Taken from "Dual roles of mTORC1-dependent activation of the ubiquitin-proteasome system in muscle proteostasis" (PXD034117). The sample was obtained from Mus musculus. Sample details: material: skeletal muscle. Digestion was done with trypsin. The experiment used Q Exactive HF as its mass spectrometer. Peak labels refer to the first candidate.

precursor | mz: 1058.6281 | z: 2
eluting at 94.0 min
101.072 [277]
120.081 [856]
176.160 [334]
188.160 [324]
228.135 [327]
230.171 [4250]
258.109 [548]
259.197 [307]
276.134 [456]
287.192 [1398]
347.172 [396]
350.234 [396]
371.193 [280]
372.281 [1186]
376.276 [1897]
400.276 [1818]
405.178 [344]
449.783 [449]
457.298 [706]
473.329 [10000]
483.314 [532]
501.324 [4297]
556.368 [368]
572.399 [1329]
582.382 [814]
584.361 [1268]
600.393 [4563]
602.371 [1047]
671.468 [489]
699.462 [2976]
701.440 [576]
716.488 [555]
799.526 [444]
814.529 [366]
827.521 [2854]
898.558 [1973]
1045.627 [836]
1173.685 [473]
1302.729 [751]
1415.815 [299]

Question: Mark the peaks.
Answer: 376.276 (y1); 473.329 (y2); 602.371 (y3); 701.440 (y4); 814.529 (y5); 287.192 (b1); 400.276 (b2); 501.324 (b3); 600.393 (b4); 699.462 (b5); 827.521 (b6); 898.558 (b7); 1045.627 (b8); 1173.685 (b9); 1302.729 (b10); 1415.815 (b11); 584.361 (y3-H2O); 483.314 (b3-H2O); 582.382 (b4-H2O); 259.197 (a1); 372.281 (a2); 572.399 (a4); 671.468 (a5); 799.526 (a6); 228.135 (int. VQ); 258.109 (int. QE); 276.134 (int. FQ); 347.172 (int. QAF); 371.193 (int. QEL); 405.178 (int. FQE); 101.072 (immonium Q); 120.081 (immonium F); 230.171 (cleaved tag)

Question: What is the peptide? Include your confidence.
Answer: (+229.16)-GLTVVQAFQELVEPK(+229.16), 99%

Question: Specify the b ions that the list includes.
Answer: b1, b2, b3, b4, b5, b6, b7, b8, b9, b10 and b11.

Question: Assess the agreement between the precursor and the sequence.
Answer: The expected m/z is 1058.6245, making the error +3.4 ppm.